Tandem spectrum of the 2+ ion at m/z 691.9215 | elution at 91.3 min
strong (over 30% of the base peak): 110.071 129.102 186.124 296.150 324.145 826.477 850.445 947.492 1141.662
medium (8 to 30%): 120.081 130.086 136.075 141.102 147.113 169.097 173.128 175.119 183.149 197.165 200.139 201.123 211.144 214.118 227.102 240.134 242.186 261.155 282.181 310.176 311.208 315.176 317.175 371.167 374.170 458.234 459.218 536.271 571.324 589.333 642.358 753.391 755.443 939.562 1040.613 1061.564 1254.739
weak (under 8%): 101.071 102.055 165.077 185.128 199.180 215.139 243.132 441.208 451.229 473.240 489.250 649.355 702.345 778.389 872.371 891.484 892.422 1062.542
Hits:
1) KLTTIALALGPER - 99%
PTMs: none; Molecular formula: C62H111N17O18; Theoretical neutral mass: 1381.8293 Da; Precursor error: -0.6 ppm; Bonds covered: 10 of 12; Precursor neutral mass: 1381.828 Da
Fragment matches:
175.119  y1
458.234  y4
571.324  y5
642.358  y6
755.443  y7
826.477  y8
939.562  y9
1040.613  y10
1141.662  y11
1254.739  y12
242.186  b2
441.208  y4-NH3
102.055  immonium E

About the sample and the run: The origin of the sample is Schistosoma mansoni. Recorded for this sample: material: male posterior third (back end); time: adult, 45 days after mouse infection; sex: male. Peptides were generated by digestion with trypsin.